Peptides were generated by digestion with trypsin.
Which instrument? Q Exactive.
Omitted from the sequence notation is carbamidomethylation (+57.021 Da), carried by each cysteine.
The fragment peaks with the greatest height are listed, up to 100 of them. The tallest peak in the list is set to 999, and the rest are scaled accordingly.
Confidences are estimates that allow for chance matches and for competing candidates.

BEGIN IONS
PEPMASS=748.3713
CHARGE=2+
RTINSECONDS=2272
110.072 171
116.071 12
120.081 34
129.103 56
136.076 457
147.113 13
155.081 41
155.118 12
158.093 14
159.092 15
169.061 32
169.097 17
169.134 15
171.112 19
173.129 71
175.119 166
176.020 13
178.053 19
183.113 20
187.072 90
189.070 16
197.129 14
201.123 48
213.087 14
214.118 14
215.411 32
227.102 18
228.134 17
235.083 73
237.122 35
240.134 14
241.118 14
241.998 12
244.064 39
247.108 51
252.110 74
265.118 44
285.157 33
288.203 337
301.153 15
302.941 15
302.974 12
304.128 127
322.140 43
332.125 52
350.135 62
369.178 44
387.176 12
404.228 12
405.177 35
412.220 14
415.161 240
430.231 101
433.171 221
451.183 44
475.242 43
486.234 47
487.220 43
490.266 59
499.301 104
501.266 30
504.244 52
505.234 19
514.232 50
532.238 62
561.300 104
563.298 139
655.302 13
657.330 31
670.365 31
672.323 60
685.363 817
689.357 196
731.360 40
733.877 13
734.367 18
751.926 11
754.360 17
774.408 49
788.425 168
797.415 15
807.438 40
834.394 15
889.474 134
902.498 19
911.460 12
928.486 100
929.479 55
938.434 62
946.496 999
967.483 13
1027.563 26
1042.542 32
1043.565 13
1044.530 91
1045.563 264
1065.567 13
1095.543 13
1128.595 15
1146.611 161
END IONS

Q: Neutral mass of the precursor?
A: 1494.728 Da, the result of (m/z minus 1.00728) times 2.

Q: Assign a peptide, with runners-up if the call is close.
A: EGYTVGTVQASDLR
Conf.: confident

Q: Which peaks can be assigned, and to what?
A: 946.496 (y9), 136.076 (imm Y), 288.203 (y2), 1045.563 (y10), 433.171 (b4-H2O), 689.357 (y6), 788.425 (y7), 175.119 (y1), 1146.611 (y11), 889.474 (y8), 561.300 (y5), 928.486 (y9-H2O), 187.072 (b2), 173.129 (int(TV-CO)), 532.238 (b5-H2O), 350.135 (b3), 490.266 (y4), 332.125 (b3-H2O), 247.108 (int(YT-H2O)), 201.123 (int(TV)), 265.118 (int(YT)), 451.183 (b4), 322.140 (a3), 237.122 (int(YT-CO)), 169.061 (b2-H2O), 183.113 (int(TV-H2O)), 228.134 (int(VQ)), 1128.595 (y11-H2O), 158.093 (y1-NH3)

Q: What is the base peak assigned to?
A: The peak at m/z 946.496 comes from y9, that is, the last 9 residues (GTVQASDLR), charge 1+.

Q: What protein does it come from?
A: Enzyme putative FAD/NAD(P)-binding domain (FRAAL4528, Q0RH63), residues 274 to 287.

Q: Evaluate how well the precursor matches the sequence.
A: Theory gives m/z 748.3730; the error is then -2.3 ppm.